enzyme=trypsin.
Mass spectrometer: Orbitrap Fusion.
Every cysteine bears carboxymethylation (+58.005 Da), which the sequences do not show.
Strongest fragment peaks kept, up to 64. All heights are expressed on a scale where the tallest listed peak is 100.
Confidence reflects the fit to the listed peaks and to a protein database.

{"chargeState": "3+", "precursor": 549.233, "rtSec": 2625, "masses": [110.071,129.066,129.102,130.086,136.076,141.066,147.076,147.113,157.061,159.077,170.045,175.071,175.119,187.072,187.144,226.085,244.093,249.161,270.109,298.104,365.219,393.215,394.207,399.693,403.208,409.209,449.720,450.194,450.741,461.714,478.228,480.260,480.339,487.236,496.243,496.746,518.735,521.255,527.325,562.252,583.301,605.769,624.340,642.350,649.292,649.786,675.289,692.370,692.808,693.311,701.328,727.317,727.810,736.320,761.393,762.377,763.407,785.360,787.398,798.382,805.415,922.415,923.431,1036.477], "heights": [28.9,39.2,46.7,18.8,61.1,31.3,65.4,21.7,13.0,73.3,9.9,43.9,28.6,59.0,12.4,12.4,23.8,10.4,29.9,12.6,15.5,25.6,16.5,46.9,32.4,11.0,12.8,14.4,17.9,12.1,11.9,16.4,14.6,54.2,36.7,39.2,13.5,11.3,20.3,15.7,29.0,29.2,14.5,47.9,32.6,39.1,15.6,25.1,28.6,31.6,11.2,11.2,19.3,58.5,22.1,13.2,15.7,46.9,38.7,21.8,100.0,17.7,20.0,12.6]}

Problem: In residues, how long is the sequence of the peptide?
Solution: 15 residues.

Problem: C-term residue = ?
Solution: Arginine (R).

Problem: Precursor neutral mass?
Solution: From (m/z − 1.00728) × 3 we get 1644.677 Da.

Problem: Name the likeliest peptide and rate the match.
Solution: SSSSSSSNHSDNFFR
Estimated probability: 0.99
Not ruled out: none close

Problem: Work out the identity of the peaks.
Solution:
175.12: y1
583.30: y4
785.36: y6
922.42: y7
461.71: y7(2+)
1036.48: y8
518.74: y8(2+)
562.25: y9(2+)
605.77: y10(2+)
649.29: y11(2+)
692.81: y12(2+)
736.32: y13(2+)
175.07: b2
727.32: y13-H2O(2+)
727.81: y13-NH3(2+)
157.06: b2-H2O
244.09: b3-H2O
147.08: a2
110.07: imm(H)
693.31: y12(2+) isotope

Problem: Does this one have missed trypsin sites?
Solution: Zero missed sites.

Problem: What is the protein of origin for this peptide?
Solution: Phosphatidylinositol-3,5-bisphosphate 3-phosphatase MTMR14 (MTMR14, Q8NCE2), residues 512 to 526.